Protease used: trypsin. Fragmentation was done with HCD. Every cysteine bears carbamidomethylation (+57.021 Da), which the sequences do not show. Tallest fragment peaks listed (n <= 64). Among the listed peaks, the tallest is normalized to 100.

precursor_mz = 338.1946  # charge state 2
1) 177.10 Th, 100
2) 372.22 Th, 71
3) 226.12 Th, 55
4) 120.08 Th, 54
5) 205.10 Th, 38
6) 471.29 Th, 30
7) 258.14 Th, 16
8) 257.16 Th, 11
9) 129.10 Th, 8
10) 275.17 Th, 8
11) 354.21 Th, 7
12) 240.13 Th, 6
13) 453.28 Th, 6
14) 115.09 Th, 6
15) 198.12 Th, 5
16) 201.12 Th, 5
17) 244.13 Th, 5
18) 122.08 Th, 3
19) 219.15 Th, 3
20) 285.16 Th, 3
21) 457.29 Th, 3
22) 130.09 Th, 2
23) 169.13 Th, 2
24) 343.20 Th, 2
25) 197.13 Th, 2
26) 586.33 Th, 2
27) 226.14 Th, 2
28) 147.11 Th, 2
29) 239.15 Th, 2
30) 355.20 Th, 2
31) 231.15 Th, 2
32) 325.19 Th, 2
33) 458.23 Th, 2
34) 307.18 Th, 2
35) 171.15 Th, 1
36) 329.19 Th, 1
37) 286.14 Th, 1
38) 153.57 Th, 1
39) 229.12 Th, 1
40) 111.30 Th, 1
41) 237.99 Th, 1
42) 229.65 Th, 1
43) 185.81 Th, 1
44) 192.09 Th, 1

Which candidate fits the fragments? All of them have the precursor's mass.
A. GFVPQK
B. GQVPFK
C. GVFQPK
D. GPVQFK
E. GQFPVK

Pick A, GFVPQK. For the b and y ions, the match counts are 5 for A, 2 for B, 2 for C, 1 for D and 1 for E.

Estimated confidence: good
What each peak is: [(120.08, "immonium F"), (129.10, "y1-H2O"), (130.09, "y1-NH3"), (147.11, "y1"), (169.13, "internal VP-CO"), (177.10, "a2"), (197.13, "internal VP"), (198.12, "internal PQ-CO"), (205.10, "b2"), (226.12, "internal PQ"), (257.16, "y2-H2O"), (258.14, "y2-NH3"), (275.17, "y2"), (325.19, "internal VPQ"), (329.19, "precursor-H2O 2+"), (354.21, "y3-H2O"), (355.20, "y3-NH3"), (372.22, "y3"), (453.28, "y4-H2O"), (471.29, "y4")]